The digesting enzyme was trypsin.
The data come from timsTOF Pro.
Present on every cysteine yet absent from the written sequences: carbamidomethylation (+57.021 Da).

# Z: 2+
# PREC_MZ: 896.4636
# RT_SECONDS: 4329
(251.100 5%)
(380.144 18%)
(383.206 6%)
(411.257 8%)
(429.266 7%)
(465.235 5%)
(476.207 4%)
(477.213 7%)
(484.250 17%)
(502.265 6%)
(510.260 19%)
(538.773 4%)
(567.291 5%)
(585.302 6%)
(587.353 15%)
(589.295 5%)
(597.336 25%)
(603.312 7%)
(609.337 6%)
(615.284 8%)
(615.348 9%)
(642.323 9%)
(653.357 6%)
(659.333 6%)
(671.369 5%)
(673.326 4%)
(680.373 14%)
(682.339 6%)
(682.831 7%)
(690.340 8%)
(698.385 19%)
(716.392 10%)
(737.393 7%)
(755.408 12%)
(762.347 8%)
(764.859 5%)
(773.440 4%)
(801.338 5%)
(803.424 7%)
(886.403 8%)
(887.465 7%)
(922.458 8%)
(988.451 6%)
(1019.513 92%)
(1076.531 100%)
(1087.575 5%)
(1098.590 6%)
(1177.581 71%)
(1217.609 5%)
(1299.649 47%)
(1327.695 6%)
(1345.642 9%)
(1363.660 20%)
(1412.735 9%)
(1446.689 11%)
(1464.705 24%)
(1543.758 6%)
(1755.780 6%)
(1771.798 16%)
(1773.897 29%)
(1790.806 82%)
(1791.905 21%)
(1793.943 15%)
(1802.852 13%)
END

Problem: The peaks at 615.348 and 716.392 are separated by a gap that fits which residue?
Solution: The gap amounts to 101.044; the matching residue is threonine (T) at residue mass 101.048.

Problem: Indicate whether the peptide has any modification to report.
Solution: None.

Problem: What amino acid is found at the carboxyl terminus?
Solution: Arginine, R.

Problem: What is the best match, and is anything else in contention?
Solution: ITITWTGPPSEVTAYR
Match probability: 0.99

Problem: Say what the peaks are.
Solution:
| m/z | ion |
|---|---|
| 1076.531 | y10 |
| 1019.513 | y9 |
| 1177.581 | y11 |
| 597.336 | b5-H2O |
| 1464.705 | y13 |
| 1363.660 | y12 |
| 698.385 | b6-H2O |
| 510.260 | y4 |
| 587.353 | a5 |
| 755.408 | b7-H2O |
| 1446.689 | y13-H2O |
| 716.392 | b6 |
| 615.348 | b5 |
| 1345.642 | y12-H2O |
| 922.458 | y8 |
| 411.257 | b4-H2O |
| 429.266 | b4 |
| 887.465 | precursor-H2O²⁺ |
| 502.265 | internal-TITW |
| 682.339 | y12²⁺ |
| 609.337 | y5 |
| 589.295 | y11²⁺ |
| 538.773 | y10²⁺ |
| 673.326 | y12-H2O²⁺ |